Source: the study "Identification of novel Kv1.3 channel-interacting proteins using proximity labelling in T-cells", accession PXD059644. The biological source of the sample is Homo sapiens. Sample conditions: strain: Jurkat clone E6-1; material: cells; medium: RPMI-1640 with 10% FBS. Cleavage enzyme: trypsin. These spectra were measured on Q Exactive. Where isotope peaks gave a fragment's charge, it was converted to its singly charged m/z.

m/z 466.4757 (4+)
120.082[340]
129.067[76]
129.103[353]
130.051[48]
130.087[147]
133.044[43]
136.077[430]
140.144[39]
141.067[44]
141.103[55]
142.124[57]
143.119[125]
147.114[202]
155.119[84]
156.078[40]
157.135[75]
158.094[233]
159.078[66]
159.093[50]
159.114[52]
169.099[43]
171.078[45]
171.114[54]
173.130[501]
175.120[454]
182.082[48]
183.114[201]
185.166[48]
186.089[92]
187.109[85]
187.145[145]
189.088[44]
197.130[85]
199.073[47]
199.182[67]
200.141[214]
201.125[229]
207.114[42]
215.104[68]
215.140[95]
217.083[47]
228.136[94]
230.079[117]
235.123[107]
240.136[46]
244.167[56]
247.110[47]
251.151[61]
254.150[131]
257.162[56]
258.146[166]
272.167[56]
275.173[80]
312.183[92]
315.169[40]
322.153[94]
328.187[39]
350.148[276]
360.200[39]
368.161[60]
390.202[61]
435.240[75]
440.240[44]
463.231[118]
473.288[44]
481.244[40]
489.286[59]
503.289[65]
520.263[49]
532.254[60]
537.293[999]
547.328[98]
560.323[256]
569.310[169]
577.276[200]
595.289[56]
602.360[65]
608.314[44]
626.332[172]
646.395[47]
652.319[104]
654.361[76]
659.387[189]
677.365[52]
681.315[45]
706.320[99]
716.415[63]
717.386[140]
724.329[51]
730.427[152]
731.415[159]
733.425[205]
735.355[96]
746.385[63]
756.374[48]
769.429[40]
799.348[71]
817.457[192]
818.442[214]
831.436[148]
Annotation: 158.094 is y1-NH3+; 175.120 is y1+; 312.183 is y2+; 350.148 is b3-H2O+; 368.161 is b3+; 440.240 is y3+; 463.231 is b4-H2O+; 481.244 is b4+; 520.263 is y4-NH3+; 537.293 is y4+; 577.276 is b5-H2O+; 595.289 is b5+; 652.319 is y5+; 706.320 is b6-H2O+; 724.329 is b6+; 735.355 is y6-CH4SO+; 799.348 is y6+
First choice: ETHLNELNIM(+15.99)DPQHR (confidence 99%)
Chemical formula: C77H123N25O27S
Calculated monoisotopic mass: 1861.8741 Da
Cleavages seen: 10 of 14
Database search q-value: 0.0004
Order not fixed by the main ion series: E1-H3, L7-I9